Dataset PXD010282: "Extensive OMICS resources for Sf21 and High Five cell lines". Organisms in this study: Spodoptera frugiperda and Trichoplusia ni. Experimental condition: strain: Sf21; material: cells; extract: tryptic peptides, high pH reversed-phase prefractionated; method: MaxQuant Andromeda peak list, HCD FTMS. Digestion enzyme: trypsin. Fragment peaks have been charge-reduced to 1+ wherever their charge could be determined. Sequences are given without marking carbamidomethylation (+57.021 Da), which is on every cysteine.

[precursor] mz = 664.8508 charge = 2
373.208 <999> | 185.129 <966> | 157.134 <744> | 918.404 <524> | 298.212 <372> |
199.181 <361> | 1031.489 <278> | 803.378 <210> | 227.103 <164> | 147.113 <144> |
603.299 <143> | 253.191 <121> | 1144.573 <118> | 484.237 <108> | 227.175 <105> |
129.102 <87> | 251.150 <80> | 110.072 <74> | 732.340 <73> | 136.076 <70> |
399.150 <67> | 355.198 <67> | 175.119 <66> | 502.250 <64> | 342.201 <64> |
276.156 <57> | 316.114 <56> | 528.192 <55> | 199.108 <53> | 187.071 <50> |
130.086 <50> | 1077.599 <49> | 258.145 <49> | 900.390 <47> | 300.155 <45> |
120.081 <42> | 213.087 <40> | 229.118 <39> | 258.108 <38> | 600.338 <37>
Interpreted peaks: 147.113: y1 +K; 276.156: y2 +E; 373.208: y3 +P; 502.250: y4 +E; 603.299: y5 +T; 732.340: y6 +E; 803.378: y7 +A; 918.404: y8 +D; 1031.489: y9 +I; 1144.573: y10 +L; 185.129: b2 +AL; 298.212: b3 +L; 129.102: y1-H2O; 130.086: y1-NH3; 258.145: y2-H2O; 355.198: y3-H2O; 484.237: y4-H2O; 900.390: y8-H2O; 157.134: a2; 187.071: internal DA; 199.108: internal EP-CO; 199.181: internal LL-CO; 227.103: internal EP; 227.175: internal LL; 229.118: internal ID; 300.155: internal IDA; 316.114: internal DAE; 342.201: internal LID
Peptide: ALLIDAETEPEK
Reliability: 99%
Other possibilities: none
Modified residues: none | Formula: C58H97N13O22 | Mass error: -0.0 ppm | Share of listed intensity explained: 89% | Bond coverage: 10 of 11 | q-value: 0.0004 | Precursor neutral mass: 1327.687 Da